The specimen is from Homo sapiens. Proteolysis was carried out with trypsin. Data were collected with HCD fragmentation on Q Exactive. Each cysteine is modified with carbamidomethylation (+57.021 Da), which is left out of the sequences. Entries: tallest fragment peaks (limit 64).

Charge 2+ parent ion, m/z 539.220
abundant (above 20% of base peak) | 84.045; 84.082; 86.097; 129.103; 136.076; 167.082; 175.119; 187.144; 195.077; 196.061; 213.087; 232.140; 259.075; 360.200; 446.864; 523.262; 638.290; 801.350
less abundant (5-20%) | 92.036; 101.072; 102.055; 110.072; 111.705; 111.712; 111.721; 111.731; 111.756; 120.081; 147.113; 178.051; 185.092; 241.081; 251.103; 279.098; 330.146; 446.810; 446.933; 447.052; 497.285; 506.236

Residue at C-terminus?
The residue is arginine (R).

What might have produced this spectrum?
1. EM[Oxidation]YDYQGR, probability 99%

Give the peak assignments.
mz,ion
84.045,E-H2O immonium
101.072,Q immonium
102.055,a1
136.076,Y immonium
175.119,y1
213.087,b2-CH4SO
232.140,y2
251.103,internal YD-CO
259.075,b2-H2O
279.098,internal YD
360.200,y3
506.236,y4-NH3
523.262,y4
638.290,y5
801.350,y6